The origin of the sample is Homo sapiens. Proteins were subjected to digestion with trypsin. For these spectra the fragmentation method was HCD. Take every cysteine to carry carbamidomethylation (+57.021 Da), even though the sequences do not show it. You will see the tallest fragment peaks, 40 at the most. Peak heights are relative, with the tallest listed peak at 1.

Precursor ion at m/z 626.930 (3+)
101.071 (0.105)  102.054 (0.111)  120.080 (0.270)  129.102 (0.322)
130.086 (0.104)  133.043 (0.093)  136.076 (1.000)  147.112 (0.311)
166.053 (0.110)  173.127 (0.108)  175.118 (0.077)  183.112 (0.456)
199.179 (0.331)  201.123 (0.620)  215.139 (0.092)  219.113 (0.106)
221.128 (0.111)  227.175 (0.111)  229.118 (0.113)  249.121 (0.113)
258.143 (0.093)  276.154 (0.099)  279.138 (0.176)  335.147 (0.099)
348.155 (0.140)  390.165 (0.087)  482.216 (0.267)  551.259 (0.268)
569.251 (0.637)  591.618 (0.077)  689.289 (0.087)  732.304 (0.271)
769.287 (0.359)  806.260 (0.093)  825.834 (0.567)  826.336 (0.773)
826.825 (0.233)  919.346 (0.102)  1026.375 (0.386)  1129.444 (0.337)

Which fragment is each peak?
* 136.076 = imm Y
* 826.336 = y13++ iso1
* 569.251 = y4
* 201.123 = a2
* 825.834 = y13++
* 769.287 = y12++
* 1129.444 = b10-H2O
* 732.304 = y5
* 120.080 = imm F
* 482.216 = y3
* 229.118 = b2
* 102.054 = a1
* 335.147 = y2
* 133.043 = imm C(cam)
* 689.289 = y11++
* 175.118 = y1

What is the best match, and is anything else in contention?
EVICRGSDDDYSFCR (0.99)

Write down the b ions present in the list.
b2.

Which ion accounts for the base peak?
The annotation at m/z 136.076 is imm Y, which stands for the immonium ion of tyrosine.